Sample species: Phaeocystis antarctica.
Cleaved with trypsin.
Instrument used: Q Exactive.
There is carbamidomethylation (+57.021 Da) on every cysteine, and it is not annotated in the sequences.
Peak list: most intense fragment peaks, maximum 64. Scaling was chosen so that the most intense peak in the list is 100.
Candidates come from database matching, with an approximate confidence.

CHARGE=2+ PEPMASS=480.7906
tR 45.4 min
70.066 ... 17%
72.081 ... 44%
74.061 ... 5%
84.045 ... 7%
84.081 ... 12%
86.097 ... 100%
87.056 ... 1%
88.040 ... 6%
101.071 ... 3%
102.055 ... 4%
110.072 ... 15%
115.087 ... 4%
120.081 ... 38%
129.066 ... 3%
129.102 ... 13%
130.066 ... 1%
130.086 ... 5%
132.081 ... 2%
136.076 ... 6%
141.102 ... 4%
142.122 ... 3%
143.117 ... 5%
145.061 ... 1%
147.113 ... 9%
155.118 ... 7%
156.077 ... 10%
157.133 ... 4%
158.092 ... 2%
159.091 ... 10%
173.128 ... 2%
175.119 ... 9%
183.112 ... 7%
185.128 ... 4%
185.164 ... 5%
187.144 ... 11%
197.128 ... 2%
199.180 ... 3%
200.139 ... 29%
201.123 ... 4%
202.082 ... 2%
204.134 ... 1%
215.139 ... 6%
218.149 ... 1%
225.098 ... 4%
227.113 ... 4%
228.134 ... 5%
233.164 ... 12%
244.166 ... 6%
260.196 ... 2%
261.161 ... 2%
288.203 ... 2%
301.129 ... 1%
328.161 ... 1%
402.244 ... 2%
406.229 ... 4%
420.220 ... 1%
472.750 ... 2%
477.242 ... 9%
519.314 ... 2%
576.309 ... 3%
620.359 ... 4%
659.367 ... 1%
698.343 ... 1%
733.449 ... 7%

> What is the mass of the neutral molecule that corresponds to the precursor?
959.567 Da, calculated as (m/z − 1.00728) × 2.

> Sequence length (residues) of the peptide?
The peptide has 9 residues.

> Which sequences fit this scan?
NILTLSTAK
Reliability: 0.99
Lower-ranked matches: none close

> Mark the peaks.
86.097 (immonium L/I), 200.139 (a_2), 129.102 (y_1-H2O), 84.081 (immonium K-NH3), 147.113 (y_1), 733.449 (y_7), 74.061 (immonium T), 228.134 (b_2), 130.086 (y_1-NH3), 201.123 (y_2-NH3), 620.359 (y_6), 406.229 (y_4), 519.314 (y_5), 87.056 (a_1), 218.149 (y_2)